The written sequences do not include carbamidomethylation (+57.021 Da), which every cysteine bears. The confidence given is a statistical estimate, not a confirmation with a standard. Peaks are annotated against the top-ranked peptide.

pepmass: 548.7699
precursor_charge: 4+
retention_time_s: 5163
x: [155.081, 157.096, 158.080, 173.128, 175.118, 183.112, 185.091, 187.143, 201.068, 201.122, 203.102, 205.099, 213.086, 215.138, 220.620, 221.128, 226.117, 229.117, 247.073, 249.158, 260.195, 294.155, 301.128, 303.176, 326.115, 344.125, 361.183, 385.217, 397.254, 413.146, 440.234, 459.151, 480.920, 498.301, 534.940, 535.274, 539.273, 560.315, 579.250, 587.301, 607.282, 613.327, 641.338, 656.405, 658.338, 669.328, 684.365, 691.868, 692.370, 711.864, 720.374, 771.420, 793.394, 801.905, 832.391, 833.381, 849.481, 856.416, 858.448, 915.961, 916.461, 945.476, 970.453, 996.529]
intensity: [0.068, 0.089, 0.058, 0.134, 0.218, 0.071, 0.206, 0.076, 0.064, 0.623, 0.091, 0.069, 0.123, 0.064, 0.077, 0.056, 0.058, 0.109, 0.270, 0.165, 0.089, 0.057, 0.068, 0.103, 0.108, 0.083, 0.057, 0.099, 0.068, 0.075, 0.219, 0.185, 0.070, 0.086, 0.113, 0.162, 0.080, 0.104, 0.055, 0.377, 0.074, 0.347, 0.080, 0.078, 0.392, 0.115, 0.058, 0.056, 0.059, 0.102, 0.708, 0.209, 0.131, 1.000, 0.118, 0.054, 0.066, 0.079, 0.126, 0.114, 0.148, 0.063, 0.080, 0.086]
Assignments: 175.118 -> y1 +R, 303.176 -> y2 +Q, 440.234 -> y3 +H, 220.620 -> y3^2+, 587.301 -> y4 +F, 294.155 -> y4^2+, 658.338 -> y5 +A, 771.420 -> y6 +L, 996.529 -> y8 +PQ, 641.338 -> y10^2+ +RE, 691.868 -> y11^2+ +T, 720.374 -> y12^2+ +G, 801.905 -> y13^2+ +Y, 534.940 -> y13^3+, 858.448 -> y14^2+ +I, 915.961 -> y15^2+ +D, 711.864 -> y12-17^2+, 793.394 -> y13-17^2+, 213.086 -> b2-18, 344.125 -> b3-18, 459.151 -> b4-18, 203.102 -> a2, 201.122 -> int DI-28, 226.117 -> int PQ, 229.117 -> int DI, 247.073 -> int MD, 535.274 -> y13^3+ isotope, 692.370 -> y11^2+ isotope, 916.461 -> y15^2+ isotope
Proposed sequence: ETMDIYGTREPQLAFHQR (secure, 99%)
Modifications: none; Elemental formula: C95H146N28O30S; Precursor mass error: +1.1 ppm; Share of listed intensity explained: 65%; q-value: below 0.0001; From protein: 26S proteasome non-ATPase regulatory subunit 3 (PSMD3, A0A671WHM3); Protein positions: 447-464; Organism: Sparus aurata; Order not shown by the fragments: E1-M3, R9-E10, P11-Q12
Apparently also in the isolation window: RIDLDAGDNLYHLK, 3+, precursor 548.29. Ions: 260.195 -> y2, 385.217 -> b3, 397.254 -> y3, 498.301 -> b4, 560.315 -> y4, 613.327 -> b5, 684.365 -> b6, 856.416 -> b8, 970.453 -> b9

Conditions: The sample was prepared from Sparus aurata. The sample: material: skin mucus; treatment: hypoxia. Enzyme used for proteolysis: trypsin. For these measurements the instrument was Q Exactive.